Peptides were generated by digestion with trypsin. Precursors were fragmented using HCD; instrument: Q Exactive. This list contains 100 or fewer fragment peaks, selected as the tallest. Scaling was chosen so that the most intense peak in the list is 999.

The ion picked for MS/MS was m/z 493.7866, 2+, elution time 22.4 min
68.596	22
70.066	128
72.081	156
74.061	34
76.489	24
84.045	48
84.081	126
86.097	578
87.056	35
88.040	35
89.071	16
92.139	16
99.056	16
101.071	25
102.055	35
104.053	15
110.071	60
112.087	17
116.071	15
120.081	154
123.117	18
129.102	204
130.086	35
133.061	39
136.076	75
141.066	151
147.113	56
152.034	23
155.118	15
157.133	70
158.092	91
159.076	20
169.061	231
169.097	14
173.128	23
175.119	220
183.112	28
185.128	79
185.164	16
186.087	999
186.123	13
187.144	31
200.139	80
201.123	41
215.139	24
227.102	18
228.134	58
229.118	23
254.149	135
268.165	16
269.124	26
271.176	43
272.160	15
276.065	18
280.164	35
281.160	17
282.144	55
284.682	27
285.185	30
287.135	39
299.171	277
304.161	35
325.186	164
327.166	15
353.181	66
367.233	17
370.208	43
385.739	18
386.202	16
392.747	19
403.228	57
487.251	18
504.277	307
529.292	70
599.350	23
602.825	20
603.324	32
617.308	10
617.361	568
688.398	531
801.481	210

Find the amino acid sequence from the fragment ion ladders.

In neutral form, the 2+ precursor at m/z 493.7866 has a mass of 985.559 Da.

y fragments, read from the C-terminus, starting with one water and one proton (19.018):
y1 175.119: +156.101 = R
y2 304.161: +129.042 = E
y3 403.228: +99.067 = V
y4 504.277: +101.049 = T
y5 617.361: +113.084 = L/I
y6 688.398: +71.037 = A
y7 801.481: +113.083 = L/I
Last y -> MH+ (whole peptide): 185.08 = maybe A + N, or G + Q; order not shown

Beginning at a proton (1.007), read the b ions from the N-terminus:
b2 186.087: +185.080 = maybe A + N, or G + Q; order not shown
b3 299.171: +113.084 = L/I
b4 370.208: +71.037 = A

Together the steps give (185.080 Da)LALTVER, with each open stretch written as its mass. L is written for L/I.

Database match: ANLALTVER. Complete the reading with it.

185.080 = AN (calculated 185.080)
Total: 985.556 Da calculated, 985.559 Da from the precursor.

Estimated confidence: firm, 99%
Peak annotations: {"y1": 175.12, "y2": 304.16, "y3": 403.23, "y4": 504.28, "y5": 617.36, "y6": 688.40, "y7": 801.48, "b2": 186.09, "b3": 299.17, "b4": 370.21, "y2-NH3": 287.14, "y3-NH3": 386.20, "y4-NH3": 487.25, "y5-H2O": 599.35, "b2-NH3": 169.06, "b3-H2O": 281.16, "b3-NH3": 282.14, "b4-NH3": 353.18, "a2": 158.09, "a3": 271.18, "internal-LA-CO": 157.13, "internal-TV-CO": 173.13, "internal-TV-H2O": 183.11, "internal-LA": 185.13, "internal-LT-CO": 187.14, "internal-NL-CO": 200.14, "internal-TV": 201.12, "internal-LT": 215.14, "internal-NL": 228.13, "internal-VE": 229.12, "imm(V)": 72.08, "imm(T)": 74.06, "imm(E-H2O)": 84.05, "imm(L/I)": 86.10, "imm(N)": 87.06, "imm(E)": 102.06, "imm(R-NH3)": 112.09}